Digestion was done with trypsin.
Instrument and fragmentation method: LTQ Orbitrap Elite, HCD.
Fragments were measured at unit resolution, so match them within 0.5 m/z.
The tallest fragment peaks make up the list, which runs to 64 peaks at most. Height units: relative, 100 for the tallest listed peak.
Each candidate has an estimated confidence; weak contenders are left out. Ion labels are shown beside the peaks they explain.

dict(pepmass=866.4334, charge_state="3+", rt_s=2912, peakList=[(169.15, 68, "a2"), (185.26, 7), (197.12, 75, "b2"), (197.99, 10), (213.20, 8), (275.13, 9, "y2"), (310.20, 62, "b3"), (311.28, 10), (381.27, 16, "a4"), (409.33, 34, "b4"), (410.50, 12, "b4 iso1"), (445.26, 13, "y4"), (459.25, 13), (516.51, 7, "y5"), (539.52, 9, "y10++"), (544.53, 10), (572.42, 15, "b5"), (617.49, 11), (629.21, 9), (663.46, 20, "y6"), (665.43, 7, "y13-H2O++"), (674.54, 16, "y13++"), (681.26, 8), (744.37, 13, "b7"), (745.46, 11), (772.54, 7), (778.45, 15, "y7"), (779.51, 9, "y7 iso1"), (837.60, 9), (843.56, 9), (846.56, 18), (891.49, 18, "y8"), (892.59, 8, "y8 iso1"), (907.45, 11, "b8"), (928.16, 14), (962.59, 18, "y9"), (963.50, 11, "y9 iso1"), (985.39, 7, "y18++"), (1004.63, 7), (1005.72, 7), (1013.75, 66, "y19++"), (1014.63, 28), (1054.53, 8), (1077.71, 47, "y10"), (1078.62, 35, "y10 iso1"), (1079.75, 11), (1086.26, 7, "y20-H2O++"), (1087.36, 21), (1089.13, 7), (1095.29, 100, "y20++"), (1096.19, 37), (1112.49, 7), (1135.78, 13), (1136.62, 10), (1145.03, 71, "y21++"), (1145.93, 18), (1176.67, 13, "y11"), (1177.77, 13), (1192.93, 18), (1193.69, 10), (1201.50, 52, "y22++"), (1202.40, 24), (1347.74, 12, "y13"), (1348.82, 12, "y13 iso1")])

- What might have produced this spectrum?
  PVIVYGDYNNDGNVDALDFAGLKK - near certain, 99%

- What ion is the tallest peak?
  m/z 1095.29 is y20++: the last 20 residues (YGDYNNDGNVDALDFAGLKK), charge 2+.

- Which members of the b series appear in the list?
  b2, b3, b4, b5, b7 and b8.